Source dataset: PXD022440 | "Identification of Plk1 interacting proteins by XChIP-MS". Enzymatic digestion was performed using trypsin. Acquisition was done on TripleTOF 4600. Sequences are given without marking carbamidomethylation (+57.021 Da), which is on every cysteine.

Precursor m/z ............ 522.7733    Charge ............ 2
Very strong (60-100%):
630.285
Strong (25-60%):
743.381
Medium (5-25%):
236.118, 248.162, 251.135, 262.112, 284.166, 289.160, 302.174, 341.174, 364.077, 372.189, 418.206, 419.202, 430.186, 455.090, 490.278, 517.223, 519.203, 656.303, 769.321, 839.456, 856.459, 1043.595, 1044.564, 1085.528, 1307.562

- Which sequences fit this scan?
  TSILPDENR
Confidence: almost certain
Other contenders: none found

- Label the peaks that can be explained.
  y2 (289.160) | y3 (418.206) | y5 (630.285) | y6 (743.381) | y6^2+ (372.189) | y7 (856.459) | b3 (302.174) | b3-H2O (284.166)

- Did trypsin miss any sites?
  The peptide contains none.